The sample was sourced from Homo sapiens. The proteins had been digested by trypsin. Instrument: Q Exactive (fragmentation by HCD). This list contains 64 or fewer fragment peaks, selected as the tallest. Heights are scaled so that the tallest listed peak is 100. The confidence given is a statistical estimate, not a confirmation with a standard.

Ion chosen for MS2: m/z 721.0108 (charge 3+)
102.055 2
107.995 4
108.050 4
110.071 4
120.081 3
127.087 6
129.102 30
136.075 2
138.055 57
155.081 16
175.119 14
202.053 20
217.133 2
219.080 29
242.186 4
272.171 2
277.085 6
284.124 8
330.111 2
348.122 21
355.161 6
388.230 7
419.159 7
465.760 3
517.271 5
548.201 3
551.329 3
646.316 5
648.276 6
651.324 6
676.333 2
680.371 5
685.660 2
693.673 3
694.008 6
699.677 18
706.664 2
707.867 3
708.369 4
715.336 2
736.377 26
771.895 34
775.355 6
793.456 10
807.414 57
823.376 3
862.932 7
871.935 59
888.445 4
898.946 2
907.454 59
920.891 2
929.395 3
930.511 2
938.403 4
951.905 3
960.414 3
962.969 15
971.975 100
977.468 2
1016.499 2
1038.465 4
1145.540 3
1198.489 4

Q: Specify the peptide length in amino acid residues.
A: 20 amino acid residues.

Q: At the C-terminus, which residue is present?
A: Arginine (R).

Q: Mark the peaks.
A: y18^2 (971.98), y16^2 (871.94), y17^2 (907.45), y15^2 (807.41), y14^2 (771.90), b2 (219.08), y13^2 (736.38), b3 (348.12), parent-CH4SO^3 (699.68), b2-CH4SO (155.08), y18-H2O^2 (962.97), y1 (175.12), b3-CH4SO (284.12), y16-H2O^2 (862.93), y4 (388.23), b4 (419.16), y7 (775.36), int. M[Oxidation]E (277.09), y11^2 (651.32), b4-CH4SO (355.16), y6 (646.32), y5 (517.27), y12^2 isotope (708.37), y8 (888.45), y12^2 (707.87), b5 (548.20), Imm-E (102.06), parent-NH3^3 (715.34), b3-H2O (330.11), y17-NH3^2 (898.95)

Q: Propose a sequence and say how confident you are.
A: AM[Oxidation]EAEAAGLREQLEEEAAAR
How sure: 0.99

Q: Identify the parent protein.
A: Myosin-14 (MYH14, Q7Z406), residues 1357 to 1376.

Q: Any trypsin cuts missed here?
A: Yes; the enzyme missed 1, after R10.